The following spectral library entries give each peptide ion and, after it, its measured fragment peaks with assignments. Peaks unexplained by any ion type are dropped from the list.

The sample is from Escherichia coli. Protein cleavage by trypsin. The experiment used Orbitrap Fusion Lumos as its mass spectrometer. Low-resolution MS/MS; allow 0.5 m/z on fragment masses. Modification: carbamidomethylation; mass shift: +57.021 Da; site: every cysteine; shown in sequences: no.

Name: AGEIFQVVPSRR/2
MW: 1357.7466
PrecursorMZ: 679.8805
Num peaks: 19
120.13 40 immonium F
129.10 83 b2
157.07 13 y1-H2O
175.14 93 y1
230.12 14 a3
240.18 16 b3-H2O
258.12 100 b3
313.19 12 y2-H2O
331.20 12 y2
343.21 25 a4
371.15 34 b4
401.23 14 y3-NH3
421.24 13 y7++
494.77 11 y8++
515.31 30 y4
551.38 21 y9++
614.43 12 y5
713.42 20 y6
988.48 15 y8
Match confidence: high, 99%

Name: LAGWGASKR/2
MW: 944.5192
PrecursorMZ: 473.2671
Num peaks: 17
157.06 34 a2 or y1-H2O
159.06 34 immonium W
175.11 48 y1
185.09 40 b2
214.16 8 a3
242.10 19 b3
372.20 9 y3-H2O or y7-H2O++
390.24 11 y3
428.15 18 b4
443.22 11 y4-H2O
444.22 17 y4-NH3
461.26 9 y4
518.28 73 y5
519.26 22 y5 M+1
704.28 17 y6
761.32 100 y7
832.42 22 y8
Match confidence: high, 99%

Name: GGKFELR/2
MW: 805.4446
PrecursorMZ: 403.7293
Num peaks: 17
115.05 15 b2
120.09 17 immonium F
158.09 20 y1-NH3
175.11 54 y1
215.17 7 a3
225.18 8 b3-H2O
243.06 4 b3
271.22 23 y2-NH3
288.15 77 y2
390.28 6 b4
399.19 8 y3-H2O
417.27 38 y3
418.18 8 y3 M+1
547.26 9 y4-NH3
564.29 100 y4
565.30 34 y4 M+1
692.35 6 y5
Match confidence: high, 99%